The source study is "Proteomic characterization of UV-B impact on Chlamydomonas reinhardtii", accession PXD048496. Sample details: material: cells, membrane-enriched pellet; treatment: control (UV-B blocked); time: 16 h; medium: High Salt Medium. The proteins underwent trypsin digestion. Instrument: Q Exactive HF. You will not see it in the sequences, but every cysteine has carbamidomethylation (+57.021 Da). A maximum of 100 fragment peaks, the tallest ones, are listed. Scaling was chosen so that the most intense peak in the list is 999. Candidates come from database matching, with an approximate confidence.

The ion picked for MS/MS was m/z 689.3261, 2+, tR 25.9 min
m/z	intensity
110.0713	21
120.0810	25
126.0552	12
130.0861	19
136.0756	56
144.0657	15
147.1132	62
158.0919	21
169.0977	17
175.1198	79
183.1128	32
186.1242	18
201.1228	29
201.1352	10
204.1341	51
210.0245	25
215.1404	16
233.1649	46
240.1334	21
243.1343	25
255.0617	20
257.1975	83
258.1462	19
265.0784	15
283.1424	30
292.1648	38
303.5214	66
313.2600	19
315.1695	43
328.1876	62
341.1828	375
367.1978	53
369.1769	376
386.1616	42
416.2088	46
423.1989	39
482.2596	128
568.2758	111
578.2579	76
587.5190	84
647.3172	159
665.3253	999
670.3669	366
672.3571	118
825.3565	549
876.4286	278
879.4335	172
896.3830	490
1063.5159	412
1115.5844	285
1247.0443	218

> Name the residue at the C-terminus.
Lysine, symbol K.

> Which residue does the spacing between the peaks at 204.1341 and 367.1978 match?
For a gap of 163.0637, the match is tyrosine (Y), with residue mass 163.0633.

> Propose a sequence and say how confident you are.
{"(-17.03)-QTGVLACPGGSYGK": "99%"}

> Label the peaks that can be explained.
- 130.0861: y1-NH3+
- 136.0756: imm(Y)
- 147.1132: y1+
- 186.1242: y2-H2O+
- 204.1341: y2+
- 240.1334: int TGV-H2O
- 258.1462: int TGV
- 341.1828: a4+
- 367.1978: y3+
- 369.1769: b4+
- 482.2596: b5+
- 568.2758: y6+
- 647.3172: y7-H2O+
- 665.3253: y7+
- 825.3565: y8+

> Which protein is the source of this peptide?
Transmembrane 9 superfamily member (CHLRE_12g494350v5, A0A2K3D1S0), residues 98 to 111.

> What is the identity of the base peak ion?
The peak at m/z 665.3253 comes from y7+, that is, the last 7 residues (PGGSYGK), charge 1+.

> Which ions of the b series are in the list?
b4 and b5.